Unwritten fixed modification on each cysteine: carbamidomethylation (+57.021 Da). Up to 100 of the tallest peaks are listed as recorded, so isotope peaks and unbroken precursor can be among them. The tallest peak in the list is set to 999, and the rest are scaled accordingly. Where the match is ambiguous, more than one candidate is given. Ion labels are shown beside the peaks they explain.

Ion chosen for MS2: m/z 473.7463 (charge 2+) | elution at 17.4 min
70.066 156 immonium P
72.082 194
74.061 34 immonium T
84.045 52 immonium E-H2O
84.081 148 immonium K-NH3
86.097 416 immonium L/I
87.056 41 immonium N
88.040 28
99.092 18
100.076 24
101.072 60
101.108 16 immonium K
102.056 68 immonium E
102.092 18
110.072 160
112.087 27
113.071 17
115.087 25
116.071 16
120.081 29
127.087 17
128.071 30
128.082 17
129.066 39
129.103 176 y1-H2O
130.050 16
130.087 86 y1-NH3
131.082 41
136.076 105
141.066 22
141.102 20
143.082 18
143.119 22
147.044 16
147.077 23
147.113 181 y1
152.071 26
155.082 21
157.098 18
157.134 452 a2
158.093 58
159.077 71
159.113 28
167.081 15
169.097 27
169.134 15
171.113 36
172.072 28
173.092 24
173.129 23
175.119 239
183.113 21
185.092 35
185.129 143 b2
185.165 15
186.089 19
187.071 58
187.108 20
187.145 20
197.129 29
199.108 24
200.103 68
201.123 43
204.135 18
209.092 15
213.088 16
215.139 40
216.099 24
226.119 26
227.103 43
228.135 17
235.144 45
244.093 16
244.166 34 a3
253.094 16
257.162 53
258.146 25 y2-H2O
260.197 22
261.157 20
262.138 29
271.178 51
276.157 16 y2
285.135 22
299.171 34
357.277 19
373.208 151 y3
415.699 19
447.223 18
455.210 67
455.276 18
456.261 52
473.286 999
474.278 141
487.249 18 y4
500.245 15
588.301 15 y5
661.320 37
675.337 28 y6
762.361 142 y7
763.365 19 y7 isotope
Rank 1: ALSSTNPEK
Certainty: 0.99
Not ruled out: n/a
Mods: none
Formula: C39H67N11O16
Monoisotopic mass: 945.4767 Da
Mass error: +1.4 ppm
Intensity explained: 38%
Precursor neutral mass: 945.478 Da

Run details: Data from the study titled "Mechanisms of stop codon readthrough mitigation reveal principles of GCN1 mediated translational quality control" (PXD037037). Species listed for the study: Caenorhabditis elegans and Homo sapiens. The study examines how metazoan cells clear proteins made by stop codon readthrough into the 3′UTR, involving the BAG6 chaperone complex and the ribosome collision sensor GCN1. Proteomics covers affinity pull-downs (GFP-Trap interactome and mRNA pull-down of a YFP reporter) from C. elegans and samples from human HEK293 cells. Digestion: trypsin. Instrument and fragmentation method: Q Exactive HF, HCD.